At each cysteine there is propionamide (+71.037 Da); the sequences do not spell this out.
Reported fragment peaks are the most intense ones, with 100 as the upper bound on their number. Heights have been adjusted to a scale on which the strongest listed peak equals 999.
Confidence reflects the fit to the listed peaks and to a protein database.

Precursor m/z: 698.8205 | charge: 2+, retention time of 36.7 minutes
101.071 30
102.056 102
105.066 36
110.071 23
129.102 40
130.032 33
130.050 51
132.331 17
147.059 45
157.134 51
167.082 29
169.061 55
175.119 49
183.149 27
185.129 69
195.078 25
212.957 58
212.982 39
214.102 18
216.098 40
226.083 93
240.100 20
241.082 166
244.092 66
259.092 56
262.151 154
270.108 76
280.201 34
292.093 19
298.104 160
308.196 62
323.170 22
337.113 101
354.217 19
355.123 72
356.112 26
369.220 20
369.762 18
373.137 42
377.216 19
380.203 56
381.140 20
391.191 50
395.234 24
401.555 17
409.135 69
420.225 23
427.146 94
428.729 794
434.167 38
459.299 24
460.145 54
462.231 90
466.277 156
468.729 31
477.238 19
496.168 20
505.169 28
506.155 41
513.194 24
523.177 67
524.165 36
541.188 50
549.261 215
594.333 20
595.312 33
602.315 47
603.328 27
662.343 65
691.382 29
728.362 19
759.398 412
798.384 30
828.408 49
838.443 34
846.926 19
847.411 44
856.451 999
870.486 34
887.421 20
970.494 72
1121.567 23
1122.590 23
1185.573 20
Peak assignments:
imm. Q	101.071
imm. E	102.056
b2	169.061
y1	175.119
internal-EN-CO	216.098
internal-EN-H2O	226.083
internal-EE-H2O	241.082
internal-EN	244.092
internal-EE	259.092
y2	262.151
a3	270.108
b3	298.104
internal-PPL	308.196
internal-EEN-H2O	355.123
internal-EEN	373.137
y7 2+	380.203
y3	391.191
b4-H2O	409.135
b4	427.146
y8 2+	428.729
y4	462.231
y9-NH3 2+	477.238
a5	513.194
b5-H2O	523.177
b5-NH3	524.165
b5	541.188
y5	549.261
internal-PPLSAE	595.312
y6	662.343
y7	759.398
y8-H2O	838.443
y8	856.451
y9	970.494
Sequence: [Gln->pyro-Glu]-QGEENPPLSAESR
P(correct): 99%
PTMs: cyclisation to pyroglutamate on the N-terminus; Chemical formula: C57H89N17O24; Monoisotopic mass: 1395.6266 Da; Precursor error: -0.1 ppm; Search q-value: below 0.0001; Neutral mass: 1395.626 Da

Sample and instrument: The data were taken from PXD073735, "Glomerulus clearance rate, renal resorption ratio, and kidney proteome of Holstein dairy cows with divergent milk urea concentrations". The sample derives from Bos taurus. The protein sample was treated with trypsin for digestion. Data acquired on Q Exactive HF.